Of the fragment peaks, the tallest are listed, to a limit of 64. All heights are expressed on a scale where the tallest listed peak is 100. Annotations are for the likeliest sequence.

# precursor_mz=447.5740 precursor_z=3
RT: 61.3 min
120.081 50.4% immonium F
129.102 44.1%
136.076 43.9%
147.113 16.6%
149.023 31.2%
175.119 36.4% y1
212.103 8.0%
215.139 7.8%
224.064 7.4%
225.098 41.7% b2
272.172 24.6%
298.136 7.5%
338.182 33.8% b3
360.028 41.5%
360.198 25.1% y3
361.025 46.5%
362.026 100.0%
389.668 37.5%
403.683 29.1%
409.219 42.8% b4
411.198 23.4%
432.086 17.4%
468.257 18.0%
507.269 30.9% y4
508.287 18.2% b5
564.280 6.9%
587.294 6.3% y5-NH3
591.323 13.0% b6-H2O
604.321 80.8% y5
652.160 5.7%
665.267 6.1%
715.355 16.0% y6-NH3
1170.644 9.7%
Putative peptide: SHLAVTQPFGQR
ID confidence: high
Elemental formula: C59H93N19O17; Calculated monoisotopic mass: 1339.6997 Da; Precursor error: +0.4 ppm; Matched intensity: 43%; Bonds covered: 8 of 11; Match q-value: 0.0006; Source protein: F-box DNA helicase 1 (FBH1, Q8NFZ0); Residues: 20-31; Protein's organism: Homo sapiens; Observed mass: 1339.700 Da; Order not fixed by the main ion series: S1-H2, T6-Q7, G10-Q11

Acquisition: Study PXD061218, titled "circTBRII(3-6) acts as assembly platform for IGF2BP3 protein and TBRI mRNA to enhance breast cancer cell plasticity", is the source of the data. Origin (species): Homo sapiens. Conditions of this sample: strain: MDA-MB-231; material: cell lysate; extract: RNA pull-down with biotinylated antisense probe, on-bead tryptic digest. Peptides were produced with trypsin as the protease. Spectra from Orbitrap Exploris 480, fragmentation method HCD.